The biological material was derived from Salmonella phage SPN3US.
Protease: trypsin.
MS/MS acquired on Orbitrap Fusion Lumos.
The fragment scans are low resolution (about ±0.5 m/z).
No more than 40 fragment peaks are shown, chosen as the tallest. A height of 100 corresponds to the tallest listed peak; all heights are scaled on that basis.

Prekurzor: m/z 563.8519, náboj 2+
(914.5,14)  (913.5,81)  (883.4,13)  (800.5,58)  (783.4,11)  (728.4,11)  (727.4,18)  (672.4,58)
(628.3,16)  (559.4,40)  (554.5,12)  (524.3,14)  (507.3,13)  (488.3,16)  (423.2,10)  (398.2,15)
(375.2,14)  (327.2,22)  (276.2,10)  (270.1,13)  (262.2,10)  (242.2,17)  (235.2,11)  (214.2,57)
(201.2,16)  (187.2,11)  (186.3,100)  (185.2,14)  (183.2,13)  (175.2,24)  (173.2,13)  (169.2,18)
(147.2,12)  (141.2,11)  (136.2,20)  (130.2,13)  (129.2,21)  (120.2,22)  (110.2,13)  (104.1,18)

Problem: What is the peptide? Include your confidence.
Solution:
* NVLQLAILSR, probability 99%

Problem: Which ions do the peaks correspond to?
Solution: 175.2 is y1 | 186.3 is a2 | 214.2 is b2 | 262.2 is y2 | 327.2 is b3 | 375.2 is y3 | 488.3 is y4 | 559.4 is y5 | 672.4 is y6 | 800.5 is y7 | 913.5 is y8 | 914.5 is y8 isotope

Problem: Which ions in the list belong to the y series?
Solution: y1, y2, y3, y4, y5, y6, y7 and y8.

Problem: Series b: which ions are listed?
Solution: b2 and b3.